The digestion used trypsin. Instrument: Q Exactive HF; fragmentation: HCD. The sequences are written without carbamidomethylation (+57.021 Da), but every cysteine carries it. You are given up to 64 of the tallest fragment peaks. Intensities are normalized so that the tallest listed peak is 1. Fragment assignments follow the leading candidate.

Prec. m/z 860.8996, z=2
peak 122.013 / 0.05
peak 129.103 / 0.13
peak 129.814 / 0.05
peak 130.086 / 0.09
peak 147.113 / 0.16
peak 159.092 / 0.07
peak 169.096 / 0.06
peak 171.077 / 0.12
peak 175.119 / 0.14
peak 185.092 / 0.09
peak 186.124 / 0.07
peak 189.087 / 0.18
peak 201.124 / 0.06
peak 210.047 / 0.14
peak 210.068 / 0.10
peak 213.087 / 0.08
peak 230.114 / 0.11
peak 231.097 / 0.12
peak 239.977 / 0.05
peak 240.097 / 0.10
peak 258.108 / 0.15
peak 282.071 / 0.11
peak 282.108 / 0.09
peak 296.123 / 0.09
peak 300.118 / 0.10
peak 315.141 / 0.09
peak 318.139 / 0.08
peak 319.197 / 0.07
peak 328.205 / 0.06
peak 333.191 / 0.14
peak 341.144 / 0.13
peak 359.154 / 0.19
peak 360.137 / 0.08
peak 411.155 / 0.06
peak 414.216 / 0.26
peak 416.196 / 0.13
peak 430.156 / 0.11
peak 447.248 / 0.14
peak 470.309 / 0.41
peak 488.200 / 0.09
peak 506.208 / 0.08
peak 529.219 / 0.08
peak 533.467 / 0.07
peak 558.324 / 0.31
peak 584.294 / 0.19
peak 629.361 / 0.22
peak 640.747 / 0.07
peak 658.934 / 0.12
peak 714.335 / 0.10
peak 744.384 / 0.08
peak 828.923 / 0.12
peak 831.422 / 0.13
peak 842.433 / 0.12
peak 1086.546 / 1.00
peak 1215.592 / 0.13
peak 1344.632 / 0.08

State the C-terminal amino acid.
Lysine (K).

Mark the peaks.
y12 1086.546
y6 558.324
y7 629.361
b4-18 359.154
b2 189.087
y1 147.113
b3-18 258.108
y9 831.422
y1-18 129.103
y13 1215.592
b2-18 171.077
int(TE) 231.097
y15-18^2 714.335
y1-17 130.086
int(PS) 185.092
b5-18 488.200
y8 744.384
int(TEE) 360.137
b5 506.208
y14 1344.632
int(TE-18) 213.087
y3 319.197
int(AP) 169.096
y2-17 201.124

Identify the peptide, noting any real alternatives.
TSSTEEPSASDAPAATAK 99%

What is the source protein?
DIOX_N domain-containing protein (lin-40, O61907, Caenorhabditis elegans), residues 151 to 168.